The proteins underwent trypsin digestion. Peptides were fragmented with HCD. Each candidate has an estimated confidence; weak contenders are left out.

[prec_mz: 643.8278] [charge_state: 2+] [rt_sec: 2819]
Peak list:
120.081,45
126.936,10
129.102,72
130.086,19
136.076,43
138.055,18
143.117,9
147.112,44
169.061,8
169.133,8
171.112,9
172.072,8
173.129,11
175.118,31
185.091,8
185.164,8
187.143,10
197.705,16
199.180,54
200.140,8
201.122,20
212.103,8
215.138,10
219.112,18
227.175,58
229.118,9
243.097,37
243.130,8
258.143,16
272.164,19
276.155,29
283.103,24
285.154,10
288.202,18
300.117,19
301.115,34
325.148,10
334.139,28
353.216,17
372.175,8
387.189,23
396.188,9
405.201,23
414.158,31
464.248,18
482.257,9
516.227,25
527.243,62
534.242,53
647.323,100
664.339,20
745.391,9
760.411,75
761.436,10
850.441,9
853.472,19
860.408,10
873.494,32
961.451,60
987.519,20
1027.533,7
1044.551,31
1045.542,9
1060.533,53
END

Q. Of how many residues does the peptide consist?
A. A total of 11 residues.

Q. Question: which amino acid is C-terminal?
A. The residue is lysine (K).

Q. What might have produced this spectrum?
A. [Gln->pyro-Glu]-QTSNILEEIEK
How sure: 0.98
Not ruled out: none

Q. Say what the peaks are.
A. 129.102 -> y1-H2O | 130.086 -> y1-NH3 | 147.112 -> y1 | 185.091 -> a2 | 258.143 -> y2-H2O | 276.155 -> y2 | 300.117 -> b3 | 372.175 -> int. LEE | 414.158 -> b4 | 527.243 -> b5 | 647.323 -> y5 | 760.411 -> y6 | 873.494 -> y7 | 987.519 -> y8

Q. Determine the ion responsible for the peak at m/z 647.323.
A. mz=647.323; ion=y5; description=the last 5 residues (EEIEK), charge 1+